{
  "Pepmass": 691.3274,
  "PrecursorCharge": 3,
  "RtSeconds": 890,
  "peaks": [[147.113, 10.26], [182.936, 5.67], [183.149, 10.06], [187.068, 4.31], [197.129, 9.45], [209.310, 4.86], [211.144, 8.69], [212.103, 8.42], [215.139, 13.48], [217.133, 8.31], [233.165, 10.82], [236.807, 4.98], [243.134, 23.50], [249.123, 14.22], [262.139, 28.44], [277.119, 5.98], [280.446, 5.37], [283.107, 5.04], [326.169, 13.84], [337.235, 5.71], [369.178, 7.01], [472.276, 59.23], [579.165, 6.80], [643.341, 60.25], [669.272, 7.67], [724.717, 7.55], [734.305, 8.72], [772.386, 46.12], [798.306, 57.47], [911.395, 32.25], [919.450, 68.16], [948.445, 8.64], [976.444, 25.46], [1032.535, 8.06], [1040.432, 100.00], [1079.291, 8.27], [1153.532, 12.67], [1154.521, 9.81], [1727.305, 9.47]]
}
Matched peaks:
* 147.113 = y1
* 262.139 = y2
* 472.276 = y4
* 643.341 = y6
* 772.386 = y7
* 919.450 = y8
* 1032.535 = y9
* 669.272 = b5
* 798.306 = b6
* 911.395 = b7
* 1040.432 = b8
* 1153.532 = b9
* 283.107 = b4-NH3^2
* 734.305 = b6-CH4SO
* 183.149 = int PL-CO
* 211.144 = int PL
* 212.103 = int NP
* 215.139 = int EL-CO
* 243.134 = int EL
* 249.123 = int FE-CO
* 277.119 = int FE
* 326.169 = int PLD
Suggested sequence: M[Oxidation]RDYSELEIFEGNPLDK
Est. probability: 99%
Modified residues: oxidation on M1
Monoisotopic mass: 2070.9568 Da
Error: +1.7 ppm
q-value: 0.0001
Order not shown by the fragments: M1-S5, G12-N13, P14-L15

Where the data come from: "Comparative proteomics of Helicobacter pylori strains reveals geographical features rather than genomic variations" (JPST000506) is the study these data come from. Proteins were digested with trypsin.